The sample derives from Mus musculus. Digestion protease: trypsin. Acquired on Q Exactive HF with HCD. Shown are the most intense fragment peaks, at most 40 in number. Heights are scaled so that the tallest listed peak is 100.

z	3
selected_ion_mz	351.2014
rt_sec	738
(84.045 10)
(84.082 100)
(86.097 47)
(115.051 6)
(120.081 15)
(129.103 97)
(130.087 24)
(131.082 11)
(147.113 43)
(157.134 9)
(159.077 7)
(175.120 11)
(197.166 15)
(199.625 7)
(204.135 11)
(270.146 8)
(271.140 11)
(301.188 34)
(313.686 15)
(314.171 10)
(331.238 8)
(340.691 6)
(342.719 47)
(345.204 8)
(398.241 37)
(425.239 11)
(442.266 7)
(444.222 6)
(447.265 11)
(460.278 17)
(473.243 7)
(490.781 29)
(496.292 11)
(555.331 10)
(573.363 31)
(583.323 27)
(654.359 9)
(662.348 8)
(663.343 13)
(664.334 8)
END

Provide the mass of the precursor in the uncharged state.
By the relation M = (m/z − 1.00728) × 3, M is 1050.582 Da.

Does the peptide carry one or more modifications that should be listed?
No, none to report.

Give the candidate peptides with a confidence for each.
1. ASERPLPPGK	99%

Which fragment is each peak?
84.045	imm. E-H2O
84.082	imm. K-NH3
86.097	imm. L/I
129.103	y1-H2O
130.087	y1-NH3
131.082	a2
147.113	y1
159.077	b2
199.625	y4++
204.135	y2
271.140	b5++
301.188	y3
398.241	y4
444.222	b4
447.265	y8++
490.781	y9++
496.292	int(ERPL)
654.359	b6

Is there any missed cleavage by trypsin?
None were missed.